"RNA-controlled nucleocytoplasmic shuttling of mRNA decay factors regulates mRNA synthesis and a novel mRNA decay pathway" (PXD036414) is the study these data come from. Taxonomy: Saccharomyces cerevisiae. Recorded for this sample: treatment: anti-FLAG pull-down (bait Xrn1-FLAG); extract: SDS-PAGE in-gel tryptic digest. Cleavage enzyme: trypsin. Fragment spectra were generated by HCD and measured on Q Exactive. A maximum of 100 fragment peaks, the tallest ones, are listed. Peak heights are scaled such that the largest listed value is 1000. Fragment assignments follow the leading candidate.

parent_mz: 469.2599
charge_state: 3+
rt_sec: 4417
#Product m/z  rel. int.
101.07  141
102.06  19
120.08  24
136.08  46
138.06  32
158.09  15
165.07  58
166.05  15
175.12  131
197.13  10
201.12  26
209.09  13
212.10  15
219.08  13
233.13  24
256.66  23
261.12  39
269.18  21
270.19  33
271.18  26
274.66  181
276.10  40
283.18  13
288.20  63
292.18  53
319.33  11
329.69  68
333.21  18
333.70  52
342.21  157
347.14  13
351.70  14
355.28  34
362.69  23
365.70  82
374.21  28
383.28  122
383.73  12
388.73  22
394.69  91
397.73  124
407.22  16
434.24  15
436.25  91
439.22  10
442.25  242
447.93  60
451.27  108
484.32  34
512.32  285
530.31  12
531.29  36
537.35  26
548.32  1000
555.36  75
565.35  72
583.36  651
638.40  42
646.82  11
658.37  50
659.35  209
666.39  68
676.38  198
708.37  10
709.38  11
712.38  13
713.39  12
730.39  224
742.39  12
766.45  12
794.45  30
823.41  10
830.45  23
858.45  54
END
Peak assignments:
ion	m/z
y1	175.12
y2	288.20
y3	451.27
y4	548.32
y4^2	274.66
y5	676.38
y6	823.41
b2	270.19
b3	383.28
b4	512.32
b4^2	256.66
b5	583.36
b5^2	292.18
b6	730.39
b6^2	365.70
b7	858.45
y1-NH3	158.09
y2-NH3	271.18
y3-NH3	434.24
y4-H2O	530.31
y4-NH3	531.29
y5-NH3	659.35
y7-NH3^2	439.22
b5-H2O	565.35
b5-H2O^2	283.18
b6-CH4SO	666.39
b6-H2O	712.38
a3	355.28
a4	484.32
a5	555.36
a7	830.45
p-CH4SO^3	447.93
internal AM[Oxidation]	219.08
internal PY-CO	233.13
internal PY	261.12
internal M[Oxidation]Q	276.10
internal AM[Oxidation]Q	347.14
internal PYL	374.21
immonium Q	101.07
immonium E	102.06
immonium Y	136.08
Rank 1: RLIEAM[Oxidation]QPYLR (high, 99%)
PTMs: oxidation on M6
Calculated monoisotopic mass: 1404.7548 Da
Backbone bonds with an ion: 9 of 10
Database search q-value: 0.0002
From protein: 5'-3' exoribonuclease 1 (XRN1, P22147)
Order taken from the database: R1-L2